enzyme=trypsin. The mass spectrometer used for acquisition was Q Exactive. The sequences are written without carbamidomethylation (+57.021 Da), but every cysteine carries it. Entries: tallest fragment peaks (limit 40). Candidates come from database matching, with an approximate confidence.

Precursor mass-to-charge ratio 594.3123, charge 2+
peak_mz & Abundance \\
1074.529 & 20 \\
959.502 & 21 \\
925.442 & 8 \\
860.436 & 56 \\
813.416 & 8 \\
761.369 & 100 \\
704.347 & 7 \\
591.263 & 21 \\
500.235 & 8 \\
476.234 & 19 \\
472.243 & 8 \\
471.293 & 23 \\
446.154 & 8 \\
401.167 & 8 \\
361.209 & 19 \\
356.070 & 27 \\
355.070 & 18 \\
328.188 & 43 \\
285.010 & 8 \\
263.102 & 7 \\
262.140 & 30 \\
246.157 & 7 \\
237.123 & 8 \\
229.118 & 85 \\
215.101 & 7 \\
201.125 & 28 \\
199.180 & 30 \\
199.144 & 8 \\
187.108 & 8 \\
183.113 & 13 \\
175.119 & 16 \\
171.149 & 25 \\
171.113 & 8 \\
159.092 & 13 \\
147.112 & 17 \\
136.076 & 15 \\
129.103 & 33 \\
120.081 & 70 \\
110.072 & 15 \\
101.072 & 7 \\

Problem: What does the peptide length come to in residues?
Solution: 11 residues in total.

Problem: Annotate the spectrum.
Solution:
* 147.112 = y1
* 262.140 = y2
* 361.209 = y3
* 476.234 = y4
* 591.263 = y5
* 704.347 = y6
* 761.369 = y7
* 860.436 = y8
* 959.502 = y9
* 1074.529 = y10
* 229.118 = b2
* 328.188 = b3
* 129.103 = y1-H2O
* 201.125 = a2
* 171.113 = internal GI
* 171.149 = internal VV-CO
* 187.108 = internal DV-CO
* 199.144 = internal VV
* 215.101 = internal DV
* 401.167 = internal GIDD

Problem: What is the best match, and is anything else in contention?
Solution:
- IDVVGIDDVDK: confident

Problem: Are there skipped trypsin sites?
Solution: No missed cleavages.